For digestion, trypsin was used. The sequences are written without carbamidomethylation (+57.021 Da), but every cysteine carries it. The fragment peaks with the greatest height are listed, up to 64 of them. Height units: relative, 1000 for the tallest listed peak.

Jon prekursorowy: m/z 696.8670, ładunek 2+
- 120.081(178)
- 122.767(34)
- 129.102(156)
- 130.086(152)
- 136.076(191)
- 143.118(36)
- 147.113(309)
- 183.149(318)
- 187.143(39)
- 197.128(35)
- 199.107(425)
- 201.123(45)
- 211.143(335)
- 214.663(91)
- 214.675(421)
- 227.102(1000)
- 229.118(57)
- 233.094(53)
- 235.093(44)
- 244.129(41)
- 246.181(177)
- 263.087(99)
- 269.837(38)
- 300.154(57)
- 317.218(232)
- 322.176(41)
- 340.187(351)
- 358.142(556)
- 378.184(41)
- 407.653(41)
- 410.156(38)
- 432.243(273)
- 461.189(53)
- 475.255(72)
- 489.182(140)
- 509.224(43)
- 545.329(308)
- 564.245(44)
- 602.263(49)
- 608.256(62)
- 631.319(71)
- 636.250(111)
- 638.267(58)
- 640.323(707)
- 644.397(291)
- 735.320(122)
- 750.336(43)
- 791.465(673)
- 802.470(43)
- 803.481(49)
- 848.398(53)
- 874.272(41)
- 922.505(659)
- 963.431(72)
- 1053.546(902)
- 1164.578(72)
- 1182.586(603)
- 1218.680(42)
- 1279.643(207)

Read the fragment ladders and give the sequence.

Given a precursor m/z of 696.8670 and a charge of 2+, the neutral mass equals 1391.719 Da.

The y ladder begins at 19.018 (water plus a proton) and is read from the C-terminus:
y1 147.113: +128.095 = K
y2 246.181: +99.068 = V
y3 317.218: +71.037 = A
y4 432.243: +115.025 = D
y5 545.329: +113.086 = L/I
y6 644.397: +99.068 = V
y7 791.465: +147.068 = F
y8 922.505: +131.040 = M
y9 1053.546: +131.041 = M
y10 1182.586: +129.040 = E
y11 1279.643: +97.057 = P
Final y -> MH+: 113.08 = L/I

For the b series, read from the N-terminus and start from a proton (1.007):
b2 211.143: +210.136 = a gap that could be L/I + P
b3 340.187: +129.044 = E
b5 602.263: +262.076 = a gap that could be D + F, or D + M(+15.99), or M + M
b7 848.398: +246.135 = a gap that could be F + V

LPEMMFVIDAVK, calculated mass 1391.719 Da, is the peptide that was matched. Telling L from I takes more than these masses.

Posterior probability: 99%
Annotated peaks: internal PE at 227.102, y9 at 1053.546, y11²⁺ at 640.323, y7 at 791.465, y8 at 922.505, y10 at 1182.586, internal PEM at 358.142, internal PE-CO at 199.107, b3 at 340.187, b2 at 211.143, a2 at 183.149, y1 at 147.113, y5 at 545.329, y6 at 644.397, y4 at 432.243, y3 at 317.218, y11 at 1279.643, imm. F at 120.081, y2 at 246.181, y1-H2O at 129.102, y1-NH3 at 130.086, internal PEMM at 489.182, internal PEMMFV at 735.320, internal PEMMF at 636.250, internal MM at 263.087, y10-H2O at 1164.578, internal FVID at 475.255, y11-H2O²⁺ at 631.319, internal ID at 229.118, internal IDA at 300.154, b7 at 848.398, b5 at 602.263, internal ID-CO at 201.123, internal MM-CO at 235.093, internal MMFV at 509.224, internal MFV at 378.184, b3-H2O at 322.176, internal MMF at 410.156